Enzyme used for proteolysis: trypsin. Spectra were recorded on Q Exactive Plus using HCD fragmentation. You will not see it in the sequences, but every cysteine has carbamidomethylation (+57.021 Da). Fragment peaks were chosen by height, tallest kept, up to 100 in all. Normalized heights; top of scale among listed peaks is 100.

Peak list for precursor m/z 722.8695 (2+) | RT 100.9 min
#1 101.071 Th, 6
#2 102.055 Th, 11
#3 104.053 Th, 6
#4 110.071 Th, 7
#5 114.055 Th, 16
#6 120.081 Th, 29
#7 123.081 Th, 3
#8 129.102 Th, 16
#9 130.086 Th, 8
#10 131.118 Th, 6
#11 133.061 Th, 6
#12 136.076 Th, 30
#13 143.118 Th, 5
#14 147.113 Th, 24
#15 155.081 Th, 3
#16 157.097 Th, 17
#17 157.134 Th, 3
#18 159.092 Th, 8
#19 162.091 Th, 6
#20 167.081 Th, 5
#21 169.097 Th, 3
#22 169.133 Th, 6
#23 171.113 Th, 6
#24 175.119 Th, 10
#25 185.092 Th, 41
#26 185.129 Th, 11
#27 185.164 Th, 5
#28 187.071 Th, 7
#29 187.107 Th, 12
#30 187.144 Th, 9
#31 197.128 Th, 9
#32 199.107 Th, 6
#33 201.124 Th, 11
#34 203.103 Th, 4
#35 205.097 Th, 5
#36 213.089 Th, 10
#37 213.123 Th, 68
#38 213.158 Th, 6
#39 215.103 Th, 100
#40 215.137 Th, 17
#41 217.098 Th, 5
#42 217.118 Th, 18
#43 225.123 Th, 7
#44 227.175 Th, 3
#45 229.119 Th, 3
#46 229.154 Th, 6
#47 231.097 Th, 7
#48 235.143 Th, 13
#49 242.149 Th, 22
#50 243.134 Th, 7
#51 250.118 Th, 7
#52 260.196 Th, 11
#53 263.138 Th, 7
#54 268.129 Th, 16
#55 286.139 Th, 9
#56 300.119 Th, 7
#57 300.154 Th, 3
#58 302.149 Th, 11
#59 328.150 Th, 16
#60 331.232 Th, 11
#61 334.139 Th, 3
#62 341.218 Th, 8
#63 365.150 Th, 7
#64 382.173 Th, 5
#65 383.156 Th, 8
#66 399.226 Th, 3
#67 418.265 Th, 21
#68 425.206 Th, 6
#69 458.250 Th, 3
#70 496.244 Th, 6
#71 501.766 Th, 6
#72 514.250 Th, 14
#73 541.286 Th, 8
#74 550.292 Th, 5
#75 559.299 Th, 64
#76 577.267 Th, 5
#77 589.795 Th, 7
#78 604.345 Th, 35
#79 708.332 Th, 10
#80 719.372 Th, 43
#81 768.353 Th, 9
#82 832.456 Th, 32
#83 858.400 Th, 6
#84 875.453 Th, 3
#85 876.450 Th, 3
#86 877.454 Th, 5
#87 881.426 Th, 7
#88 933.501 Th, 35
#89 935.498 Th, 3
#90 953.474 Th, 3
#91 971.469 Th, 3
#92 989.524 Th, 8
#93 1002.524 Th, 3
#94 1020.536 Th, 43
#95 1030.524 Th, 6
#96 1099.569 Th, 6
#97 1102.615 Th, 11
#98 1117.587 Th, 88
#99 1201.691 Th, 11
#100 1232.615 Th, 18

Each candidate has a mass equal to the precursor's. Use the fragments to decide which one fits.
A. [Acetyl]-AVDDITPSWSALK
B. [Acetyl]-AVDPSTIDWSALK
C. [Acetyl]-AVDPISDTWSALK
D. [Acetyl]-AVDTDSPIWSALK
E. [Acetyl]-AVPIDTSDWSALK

[Acetyl]-AVDPSTIDWSALK, listed as B. Matched b and y ion counts: 11 for A, 16 for B, 13 for C, 11 for D and 9 for E.

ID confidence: 99%
Peak annotations: 215.103 -> int VD, 1117.587 -> y10, 213.123 -> b2, 559.299 -> y10++, 719.372 -> y6, 1020.536 -> y9, 185.092 -> int PS, 933.501 -> y8, 604.345 -> y5, 832.456 -> y7, 147.113 -> y1, 418.265 -> y4, 1232.615 -> y11, 215.137 -> int TI, 157.097 -> int PS-CO, 129.102 -> y1-H2O, 268.129 -> int PST-H2O, 114.055 -> b1, 328.150 -> b3, 514.250 -> int PSTID, 187.107 -> int VD-CO, 185.129 -> a2, 260.196 -> y2, 201.124 -> int ID-CO, 331.232 -> y3, 286.139 -> int PST, 197.128 -> int TI-H2O, 187.144 -> int TI-CO, 130.086 -> y1-NH3, 159.092 -> imm W, 300.119 -> int DPS, 1099.569 -> y10-H2O, 501.766 -> y9-H2O++, 425.206 -> b4, 167.081 -> int PS-H2O, 550.292 -> y10-H2O++, 458.250 -> y8-H2O++, 399.226 -> int PSTI, 300.154 -> a3, 229.119 -> int ID, 1002.524 -> y9-H2O